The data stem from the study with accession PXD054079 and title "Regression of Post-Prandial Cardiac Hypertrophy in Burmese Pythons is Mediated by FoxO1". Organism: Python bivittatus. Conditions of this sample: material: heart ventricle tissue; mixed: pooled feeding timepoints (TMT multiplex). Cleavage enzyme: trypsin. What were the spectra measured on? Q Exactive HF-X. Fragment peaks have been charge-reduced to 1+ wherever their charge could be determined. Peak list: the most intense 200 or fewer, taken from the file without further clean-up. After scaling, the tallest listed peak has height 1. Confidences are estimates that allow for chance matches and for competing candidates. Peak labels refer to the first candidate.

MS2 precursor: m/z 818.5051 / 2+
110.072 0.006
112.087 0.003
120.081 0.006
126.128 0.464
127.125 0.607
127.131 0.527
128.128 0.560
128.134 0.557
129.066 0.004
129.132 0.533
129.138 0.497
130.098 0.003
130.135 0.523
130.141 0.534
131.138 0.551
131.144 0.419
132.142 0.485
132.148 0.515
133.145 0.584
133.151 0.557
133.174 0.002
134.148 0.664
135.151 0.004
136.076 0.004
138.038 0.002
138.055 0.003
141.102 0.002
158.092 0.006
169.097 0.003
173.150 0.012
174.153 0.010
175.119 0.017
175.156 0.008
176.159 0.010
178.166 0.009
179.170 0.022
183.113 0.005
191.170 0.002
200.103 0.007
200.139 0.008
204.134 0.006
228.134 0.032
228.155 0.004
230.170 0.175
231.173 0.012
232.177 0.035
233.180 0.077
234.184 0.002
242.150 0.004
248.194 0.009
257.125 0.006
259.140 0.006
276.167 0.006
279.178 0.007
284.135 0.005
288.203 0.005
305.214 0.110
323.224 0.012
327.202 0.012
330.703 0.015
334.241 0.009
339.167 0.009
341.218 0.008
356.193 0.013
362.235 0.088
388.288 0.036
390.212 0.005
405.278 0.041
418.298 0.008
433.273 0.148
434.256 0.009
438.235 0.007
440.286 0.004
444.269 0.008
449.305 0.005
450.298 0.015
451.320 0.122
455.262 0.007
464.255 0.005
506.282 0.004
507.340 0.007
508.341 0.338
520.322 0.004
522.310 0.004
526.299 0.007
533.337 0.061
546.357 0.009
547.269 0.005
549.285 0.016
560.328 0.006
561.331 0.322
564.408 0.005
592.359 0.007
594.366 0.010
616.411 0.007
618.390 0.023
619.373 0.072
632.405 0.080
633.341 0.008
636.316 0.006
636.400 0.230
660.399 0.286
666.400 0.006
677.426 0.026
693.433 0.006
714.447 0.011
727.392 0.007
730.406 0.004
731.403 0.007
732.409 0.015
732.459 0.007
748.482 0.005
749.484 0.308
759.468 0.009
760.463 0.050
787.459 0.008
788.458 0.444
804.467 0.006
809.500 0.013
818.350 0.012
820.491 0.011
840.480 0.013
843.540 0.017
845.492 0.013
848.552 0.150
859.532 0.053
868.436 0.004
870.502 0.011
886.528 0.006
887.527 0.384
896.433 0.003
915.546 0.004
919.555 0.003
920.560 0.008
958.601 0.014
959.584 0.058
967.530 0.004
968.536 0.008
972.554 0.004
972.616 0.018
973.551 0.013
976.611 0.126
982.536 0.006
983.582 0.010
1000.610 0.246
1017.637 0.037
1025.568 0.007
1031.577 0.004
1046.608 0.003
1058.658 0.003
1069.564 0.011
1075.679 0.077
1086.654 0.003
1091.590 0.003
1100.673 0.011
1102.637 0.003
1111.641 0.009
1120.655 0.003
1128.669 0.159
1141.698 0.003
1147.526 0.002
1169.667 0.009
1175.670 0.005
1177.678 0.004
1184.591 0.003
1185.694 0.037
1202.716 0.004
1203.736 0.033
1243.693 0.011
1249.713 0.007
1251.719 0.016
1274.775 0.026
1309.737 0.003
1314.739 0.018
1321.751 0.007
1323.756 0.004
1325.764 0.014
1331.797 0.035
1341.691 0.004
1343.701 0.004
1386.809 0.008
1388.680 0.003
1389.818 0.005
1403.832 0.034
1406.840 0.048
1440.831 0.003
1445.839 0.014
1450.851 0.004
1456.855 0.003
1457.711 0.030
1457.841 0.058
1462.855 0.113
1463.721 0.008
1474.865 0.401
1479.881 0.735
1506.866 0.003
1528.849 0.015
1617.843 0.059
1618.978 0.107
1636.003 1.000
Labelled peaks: y(1) +K[+304.2071] at 451.320, y(2) +G at 508.341, y(3) +Q at 636.400, y(4) +L at 749.484, y(5) +V at 848.552, y(6) +Q at 976.611, y(7) +V at 1075.679, y(8) +Q at 1203.736, y(9) +A at 1274.775, b(1) +[+304.2071]-G at 362.235, b(2) +A at 433.273, b(3) +Q at 561.331, b(4) +V at 660.399, b(5) +Q at 788.458, b(6) +V at 887.527, b(7) +L at 1000.610, b(8) +Q at 1128.669, b(9) +G at 1185.694, y(3)-H2O at 618.390, y(3)-NH3 at 619.373, y(4)-NH3 at 732.459, y(6)-NH3 at 959.584, y(7)-NH3 at 1058.658, b(6)-NH3 at 870.502, b(7)-NH3 at 983.582, b(8)-NH3 at 1111.641, a(1) at 334.241, a(2) at 405.278, a(3) at 533.337, a(4) at 632.405, a(5) at 760.463, a(6) at 859.532, a(7) at 972.616, a(8) at 1100.673, precursor-H2O(2+) at 809.500, precursor at 1636.003, AQ internal at 200.103, QV-CO internal at 200.139, QV internal at 228.134, LQ internal at 242.150, VQV internal at 327.202, QVL internal at 341.218, QVQ internal at 356.193, VQVL internal at 440.286, QVQV internal at 455.262, tag ion at 305.214, reporter at 126.128, reporter at 127.125, reporter at 127.131, reporter at 128.128, reporter at 128.134, reporter at 129.132, reporter at 129.138, reporter at 130.135, reporter at 130.141, reporter at 131.138, reporter at 131.144, reporter at 132.142, reporter at 132.148, reporter at 133.145, reporter at 133.151, reporter at 134.148, reporter at 135.151
Putative peptide: [+304.2071]-GAQVQVLQGK[+304.2071] (very strong)
Calculated monoisotopic mass: 1634.9965 Da
Mass error: -0.5 ppm
Bonds covered: 9 of 9
Protein match: Supervillin isoform X1 (SVIL, A0A9F5IXR4)
Species: Python bivittatus
Observed mass: 1634.996 Da